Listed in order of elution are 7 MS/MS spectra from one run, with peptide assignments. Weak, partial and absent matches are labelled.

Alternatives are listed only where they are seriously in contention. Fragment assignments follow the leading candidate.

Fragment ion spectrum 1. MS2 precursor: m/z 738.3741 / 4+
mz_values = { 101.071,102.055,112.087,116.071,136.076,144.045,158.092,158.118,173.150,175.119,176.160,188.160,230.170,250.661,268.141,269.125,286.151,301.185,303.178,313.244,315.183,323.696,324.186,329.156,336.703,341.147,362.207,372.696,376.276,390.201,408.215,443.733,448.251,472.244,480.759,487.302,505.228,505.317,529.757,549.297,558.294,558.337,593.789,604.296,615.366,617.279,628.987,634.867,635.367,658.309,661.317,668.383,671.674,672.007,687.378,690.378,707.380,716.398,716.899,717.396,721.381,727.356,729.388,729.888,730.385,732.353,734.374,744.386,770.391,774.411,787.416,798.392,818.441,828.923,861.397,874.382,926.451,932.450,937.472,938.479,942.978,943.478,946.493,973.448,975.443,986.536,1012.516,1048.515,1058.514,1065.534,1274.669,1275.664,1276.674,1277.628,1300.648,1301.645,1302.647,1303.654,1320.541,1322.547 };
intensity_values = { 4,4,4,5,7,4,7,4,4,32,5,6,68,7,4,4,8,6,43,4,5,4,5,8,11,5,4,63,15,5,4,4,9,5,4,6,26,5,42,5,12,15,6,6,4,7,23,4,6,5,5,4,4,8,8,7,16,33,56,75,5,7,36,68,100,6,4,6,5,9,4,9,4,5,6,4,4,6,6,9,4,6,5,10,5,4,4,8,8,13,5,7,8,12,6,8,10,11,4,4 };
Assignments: 175.12 is y1 +R; 303.18 is y2 +Q; 487.30 is y4 +LA; 558.34 is y5 +A; 687.38 is y6 +E; 774.41 is y7 +S; 937.47 is y8 +Y; 1065.53 is y9 +Q; 946.49 is y14++; 250.66 is b2++ +[TMT6plex]-NR; 315.18 is b3++ +E; 744.39 is b4 +D; 372.70 is b4++; 408.22 is b5++ +A; 443.73 is b6++ +A; 943.48 is b7 +G; 472.24 is b7++; 1058.51 is b8 +D; 529.76 is b8++; 593.79 is b9++ +Q; 658.31 is b10++ +E; 558.29 is b11+++ +K[TMT6plex]; 942.98 is b13++ +PD; 628.99 is b13+++; 671.67 is b14+++ +Q; 158.09 is y1-NH3; 286.15 is y2-NH3; 1048.52 is y9-NH3; 727.36 is b4-NH3; 798.39 is b5-NH3; 926.45 is b7-NH3; 341.15 is int PDQ; 615.37 is int QEK[TMT6plex]; 101.07 is immonium Q; 102.06 is immonium E; 112.09 is immonium R-NH3; 136.08 is immonium Y; 230.17 is whole tag; 672.01 is b14+++ isotope; 938.48 is y8 isotope
Peptide call: [TMT6plex]-NREDAAGDQEK[TMT6plex]PDQYSEALAQR via the M+1 peak (99%)
Formula: C117[13C]8H199N35[15N]2O45
Organism: Mus musculus
Residues the ladder does not order: N1-R2, P12-D13, L19-A20

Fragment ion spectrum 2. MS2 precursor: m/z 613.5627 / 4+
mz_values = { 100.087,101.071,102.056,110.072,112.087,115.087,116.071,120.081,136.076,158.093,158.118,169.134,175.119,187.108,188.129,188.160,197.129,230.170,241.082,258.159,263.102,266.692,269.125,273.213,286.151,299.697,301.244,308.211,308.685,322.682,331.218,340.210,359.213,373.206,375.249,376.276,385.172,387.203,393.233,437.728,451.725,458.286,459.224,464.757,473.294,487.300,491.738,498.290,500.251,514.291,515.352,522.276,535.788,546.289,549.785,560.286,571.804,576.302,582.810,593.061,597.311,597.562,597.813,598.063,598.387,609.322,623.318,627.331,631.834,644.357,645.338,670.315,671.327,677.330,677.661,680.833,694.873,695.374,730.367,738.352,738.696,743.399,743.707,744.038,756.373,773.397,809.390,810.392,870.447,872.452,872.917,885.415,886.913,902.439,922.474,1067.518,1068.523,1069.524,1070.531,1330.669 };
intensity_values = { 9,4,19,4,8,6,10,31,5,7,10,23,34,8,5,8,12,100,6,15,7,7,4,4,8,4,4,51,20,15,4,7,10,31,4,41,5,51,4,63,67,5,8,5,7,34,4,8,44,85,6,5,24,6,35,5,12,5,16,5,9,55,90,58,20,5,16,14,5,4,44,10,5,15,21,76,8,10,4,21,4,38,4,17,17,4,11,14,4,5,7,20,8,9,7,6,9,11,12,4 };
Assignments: 376.28 is y1 +K[TMT6plex]; 266.69 is y2++ +R; 340.21 is y3++ +M[Oxidation]; 546.29 is y7++; 560.29 is y12+++; 359.21 is b1 +[TMT6plex]-E; 258.16 is b2++ +R; 644.36 is b3 +E; 322.68 is b3++; 773.40 is b4 +E; 387.20 is b4++; 902.44 is b5 +E; 451.73 is b5++; 500.25 is b6++ +P; 549.79 is b7++ +V; 623.32 is b8++ +F; 680.83 is b9++ +D; 730.37 is b10++ +V; 886.91 is b13++ +D[Dehydrated]SE; 515.35 is y2-NH3; 308.21 is y3-CH4SO++; 514.29 is y7-CH4SO++; 498.29 is b2-NH3; 627.33 is b3-NH3; 756.37 is b4-NH3; 885.42 is b5-NH3; 491.74 is b6-NH3++; 331.22 is a1; 597.56 is p-CH4SO++++; 459.22 is int PVFD; 102.06 is immonium E; 112.09 is immonium R-NH3; 120.08 is immonium F; 230.17 is whole tag; 597.81 is p-CH4SO++++ isotope; 598.06 is p-CH4SO++++ 2nd isotope
Peptide call: [TMT6plex]-EREEEPVFDVD[Dehydrated]SEM[Oxidation]RK[TMT6plex] (60%) / [TMT6plex]-EREEEPVFDVDS[Dehydrated]EM[Oxidation]RK[TMT6plex] (20%) / [TMT6plex]-EREEEPVFDVDSE[Dehydrated]M[Oxidation]RK[TMT6plex] (10%)
Localization is not certain.
Organism: Mus musculus

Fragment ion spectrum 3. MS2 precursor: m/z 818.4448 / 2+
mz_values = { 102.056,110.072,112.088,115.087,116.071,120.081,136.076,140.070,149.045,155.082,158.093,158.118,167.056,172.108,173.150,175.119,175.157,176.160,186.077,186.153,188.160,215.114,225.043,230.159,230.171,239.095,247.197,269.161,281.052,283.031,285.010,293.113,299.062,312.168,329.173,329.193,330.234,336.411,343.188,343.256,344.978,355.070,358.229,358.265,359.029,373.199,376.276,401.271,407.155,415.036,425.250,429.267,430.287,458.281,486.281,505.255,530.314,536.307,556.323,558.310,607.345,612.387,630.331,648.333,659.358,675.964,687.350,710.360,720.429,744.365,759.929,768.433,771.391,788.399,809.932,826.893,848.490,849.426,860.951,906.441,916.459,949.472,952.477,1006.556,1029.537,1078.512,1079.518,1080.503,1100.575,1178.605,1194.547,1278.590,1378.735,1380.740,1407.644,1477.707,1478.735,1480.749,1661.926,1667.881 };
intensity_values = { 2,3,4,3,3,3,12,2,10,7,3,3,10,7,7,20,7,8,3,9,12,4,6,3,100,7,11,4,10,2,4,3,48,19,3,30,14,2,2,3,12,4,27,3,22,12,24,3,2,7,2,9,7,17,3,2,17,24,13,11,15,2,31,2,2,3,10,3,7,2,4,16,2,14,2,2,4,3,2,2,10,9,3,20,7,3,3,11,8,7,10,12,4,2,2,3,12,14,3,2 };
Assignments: 376.28 is y1 +K[TMT6plex]; 536.31 is y2 +C[Carbamidomethyl]; 607.35 is y3 +A; 720.43 is y4 +L; 848.49 is y5 +Q; 1006.56 is y7 +GT; 1178.61 is y9 +GD; 458.28 is b1 +[TMT6plex]-K[Succinyl]; 630.33 is b3 +GD; 687.35 is b4 +G; 788.40 is b5 +T; 916.46 is b6 +Q; 1029.54 is b7 +L; 1100.58 is b8 +A; 358.27 is y1-H2O; 430.29 is a1; 659.36 is a4; 809.93 is p-NH3++; 230.17 is whole tag
Peptide call: [TMT6plex]-K[Succinyl]GDGTQLAC[Carbamidomethyl]K[TMT6plex] (90%)
Formula: C63[13C]8H120N16[15N]2O23S
Organism: Mus musculus
Residues the ladder does not order: G2-D3

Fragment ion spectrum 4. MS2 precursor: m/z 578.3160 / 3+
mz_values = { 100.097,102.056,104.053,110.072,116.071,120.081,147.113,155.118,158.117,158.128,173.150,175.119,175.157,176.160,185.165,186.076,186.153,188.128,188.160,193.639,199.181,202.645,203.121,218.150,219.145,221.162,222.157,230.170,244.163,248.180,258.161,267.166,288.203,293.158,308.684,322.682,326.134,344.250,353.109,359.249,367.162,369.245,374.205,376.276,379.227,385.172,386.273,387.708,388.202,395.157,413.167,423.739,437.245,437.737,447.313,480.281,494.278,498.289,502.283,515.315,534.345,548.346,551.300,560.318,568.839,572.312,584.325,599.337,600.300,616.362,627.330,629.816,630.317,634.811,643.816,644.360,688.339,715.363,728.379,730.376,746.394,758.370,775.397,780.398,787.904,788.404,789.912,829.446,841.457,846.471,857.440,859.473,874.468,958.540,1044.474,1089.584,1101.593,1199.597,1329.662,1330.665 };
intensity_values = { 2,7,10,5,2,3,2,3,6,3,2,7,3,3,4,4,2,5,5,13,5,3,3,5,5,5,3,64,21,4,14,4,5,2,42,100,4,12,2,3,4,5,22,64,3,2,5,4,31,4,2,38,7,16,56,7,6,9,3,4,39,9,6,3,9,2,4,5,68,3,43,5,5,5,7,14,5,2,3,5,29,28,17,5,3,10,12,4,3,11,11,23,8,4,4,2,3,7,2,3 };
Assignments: 376.28 is y1 +K[TMT6plex]; 447.31 is y2 +A; 534.35 is y3 +S; 746.39 is y5 +D[Dehydrated]D; 859.47 is y6 +L; 958.54 is y7 +V; 1089.58 is y8 +M; 386.27 is b1 +[TMT6plex]-R; 193.64 is b1++; 515.32 is b2 +E; 258.16 is b2++; 644.36 is b3 +E; 322.68 is b3++; 775.40 is b4 +M; 388.20 is b4++; 874.47 is b5 +V; 437.74 is b5++; 494.28 is b6++ +L; 1199.60 is b8 +D[Dehydrated]D; 600.30 is b8++; 643.82 is b9++ +S; 359.25 is y1-NH3; 728.38 is y5-H2O; 841.46 is y6-H2O; 1329.66 is y10-H2O; 498.29 is b2-NH3; 627.33 is b3-NH3; 758.37 is b4-NH3; 857.44 is b5-NH3; 634.81 is b9-H2O++; 616.36 is a3; 846.47 is a5; 572.31 is p-H2O+++; 326.13 is int LD[Dehydrated]D; 413.17 is int LD[Dehydrated]DS; 102.06 is immonium E; 104.05 is immonium M; 230.17 is whole tag; 1330.67 is y10-H2O isotope
Peptide call: [TMT6plex]-REEMVLD[Dehydrated]DSAK[TMT6plex] (45%) / [TMT6plex]-REEMVLDD[Dehydrated]SAK[TMT6plex] (45%)
Localization is not certain.
Organism: Mus musculus

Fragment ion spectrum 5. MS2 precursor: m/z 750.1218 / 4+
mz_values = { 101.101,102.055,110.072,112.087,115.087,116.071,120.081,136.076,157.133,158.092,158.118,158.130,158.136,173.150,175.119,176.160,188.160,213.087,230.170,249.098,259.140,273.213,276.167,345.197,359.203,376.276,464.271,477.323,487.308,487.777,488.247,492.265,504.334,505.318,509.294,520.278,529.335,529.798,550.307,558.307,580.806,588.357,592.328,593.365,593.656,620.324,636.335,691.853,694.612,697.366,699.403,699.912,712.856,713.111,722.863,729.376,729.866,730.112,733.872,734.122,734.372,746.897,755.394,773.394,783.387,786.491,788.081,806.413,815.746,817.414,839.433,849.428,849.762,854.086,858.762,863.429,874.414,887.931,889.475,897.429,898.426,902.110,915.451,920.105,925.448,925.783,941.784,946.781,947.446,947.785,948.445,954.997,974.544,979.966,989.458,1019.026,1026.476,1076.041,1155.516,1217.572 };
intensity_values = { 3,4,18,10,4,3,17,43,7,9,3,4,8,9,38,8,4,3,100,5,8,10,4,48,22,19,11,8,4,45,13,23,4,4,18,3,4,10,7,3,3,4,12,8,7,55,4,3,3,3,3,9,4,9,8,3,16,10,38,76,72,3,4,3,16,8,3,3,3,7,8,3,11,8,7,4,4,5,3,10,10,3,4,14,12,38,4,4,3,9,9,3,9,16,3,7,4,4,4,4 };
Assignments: 175.12 is y1 +R; 276.17 is y2 +T; 345.20 is b1 +[TMT6plex]-D; 492.27 is b2 +F; 620.32 is b3 +Q; 783.39 is b4 +Y; 897.43 is b5 +N; 1026.48 is b6 +E; 1155.52 is b7 +E; 979.97 is b12++; 815.75 is b14+++ +K[TMT6plex]E; 858.76 is b15+++ +E; 158.09 is y1-NH3; 259.14 is y2-NH3; 359.20 is y3-CH4SO; 488.25 is y4-CH4SO; 974.54 is y6-CH4SO; 464.27 is a2; 592.33 is a3; 755.39 is a4; 733.87 is p-CH4SO++++; 102.06 is immonium E; 112.09 is immonium R-NH3; 120.08 is immonium F; 136.08 is immonium Y; 230.17 is whole tag; 734.12 is p-CH4SO++++ isotope; 734.37 is p-CH4SO++++ 2nd isotope; 898.43 is b5 isotope
Peptide call: [TMT6plex]-DFQYNEEEMK[TMT6plex]ADK[TMT6plex]EEM[Oxidation]TR via the M+1 peak (80%) / [TMT6plex]-DFQYNEEEM[Oxidation]K[TMT6plex]ADK[TMT6plex]EEMTR via the M+1 peak (20%)
Localization is not certain.
Organism: Mus musculus

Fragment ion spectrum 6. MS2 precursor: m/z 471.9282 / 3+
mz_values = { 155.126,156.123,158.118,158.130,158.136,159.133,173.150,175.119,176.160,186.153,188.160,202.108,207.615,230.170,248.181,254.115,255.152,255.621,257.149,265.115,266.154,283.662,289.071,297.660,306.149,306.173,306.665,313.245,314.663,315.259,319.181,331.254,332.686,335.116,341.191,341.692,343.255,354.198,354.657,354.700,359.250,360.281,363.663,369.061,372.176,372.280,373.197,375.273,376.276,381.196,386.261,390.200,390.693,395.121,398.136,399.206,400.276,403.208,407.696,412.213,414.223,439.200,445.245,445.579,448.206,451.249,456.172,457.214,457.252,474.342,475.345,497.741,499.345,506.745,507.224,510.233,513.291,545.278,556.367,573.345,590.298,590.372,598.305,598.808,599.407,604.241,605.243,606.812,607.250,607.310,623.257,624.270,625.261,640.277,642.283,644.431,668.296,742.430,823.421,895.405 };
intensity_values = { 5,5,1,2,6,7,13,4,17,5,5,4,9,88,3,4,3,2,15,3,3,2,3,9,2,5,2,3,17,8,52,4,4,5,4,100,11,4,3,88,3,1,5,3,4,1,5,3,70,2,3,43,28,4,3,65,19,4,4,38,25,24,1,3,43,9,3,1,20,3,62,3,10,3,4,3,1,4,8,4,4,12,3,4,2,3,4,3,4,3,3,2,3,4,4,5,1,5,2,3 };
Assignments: 376.28 is y1 +K[TMT6plex]; 475.35 is y2 +V; 314.66 is y3++ +D[Cation:Ca]; 372.18 is y4++ +D; 407.70 is y5++ +A; 343.26 is b1 +[TMT6plex]-L; 400.28 is b2 +G; 499.35 is b3 +V; 359.25 is y1-NH3; 306.15 is y3-NH3++; 363.66 is y4-NH3++; 315.26 is a1; 372.28 is a2; 230.17 is whole tag
Peptide call: [TMT6plex]-LGVTADDVK[TMT6plex], carrying a calcium ion in place of two protons (+37.947 Da) at an undetermined site (90%)
Organism: Mus musculus

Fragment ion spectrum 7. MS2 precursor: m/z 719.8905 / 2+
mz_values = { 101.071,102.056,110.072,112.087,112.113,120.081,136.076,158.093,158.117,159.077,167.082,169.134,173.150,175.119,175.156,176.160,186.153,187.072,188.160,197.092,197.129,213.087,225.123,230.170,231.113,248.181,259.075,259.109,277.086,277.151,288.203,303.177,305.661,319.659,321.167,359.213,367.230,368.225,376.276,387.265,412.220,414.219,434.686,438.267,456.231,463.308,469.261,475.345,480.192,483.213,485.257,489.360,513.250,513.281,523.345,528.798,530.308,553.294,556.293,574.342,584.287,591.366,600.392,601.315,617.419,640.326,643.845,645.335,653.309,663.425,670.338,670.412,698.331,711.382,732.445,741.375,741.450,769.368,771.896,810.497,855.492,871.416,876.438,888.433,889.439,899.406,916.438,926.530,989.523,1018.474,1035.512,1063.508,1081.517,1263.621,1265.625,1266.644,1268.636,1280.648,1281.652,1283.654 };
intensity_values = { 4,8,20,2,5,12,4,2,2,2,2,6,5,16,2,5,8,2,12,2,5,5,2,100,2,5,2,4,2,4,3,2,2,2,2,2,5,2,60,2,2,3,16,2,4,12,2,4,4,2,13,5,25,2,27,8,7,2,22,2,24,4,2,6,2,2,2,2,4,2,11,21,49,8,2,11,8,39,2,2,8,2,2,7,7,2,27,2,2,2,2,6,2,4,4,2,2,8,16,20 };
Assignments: 376.28 is y1 +K[TMT6plex]; 523.35 is y2 +F; 670.41 is y3 +F; 741.45 is y4 +A; 855.49 is y5 +N; 926.53 is y6 +A; 456.23 is b2 +[TMT6plex]-D[Dehydrated]E; 513.25 is b3 +G; 584.29 is b4 +A; 698.33 is b5 +N; 769.37 is b6 +A; 916.44 is b7 +F; 1063.51 is b8 +F; 899.41 is b7-NH3; 485.26 is a3; 556.29 is a4; 670.34 is a5; 741.38 is a6; 1035.51 is a8; 711.38 is p-NH3++; 159.08 is int EG-CO; 187.07 is int EG; 102.06 is immonium E; 120.08 is immonium F; 230.17 is whole tag
Peptide call: [TMT6plex]-D[Dehydrated]EGANAFFK[TMT6plex] (80%) / [TMT6plex]-DE[Dehydrated]GANAFFK[TMT6plex] (10%)
Localization is not certain.
Organism: Mus musculus

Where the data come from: Biological source: Mus musculus. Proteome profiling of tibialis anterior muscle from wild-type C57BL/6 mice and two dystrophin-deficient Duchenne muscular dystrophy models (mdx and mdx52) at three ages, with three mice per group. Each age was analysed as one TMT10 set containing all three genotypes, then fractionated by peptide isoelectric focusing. Conditions of this sample: strain: C57BL/6 background; material: tibialis anterior muscle; health: mixed: healthy and Duchenne muscular dystrophy models; time: 80 weeks of age; multiplexed genotypes: wild type, mdx, mdx52 (3 mice each); fraction: IEF fraction 33. Digestion was done with trypsin. Fragmentation: HCD; instrument: Q Exactive.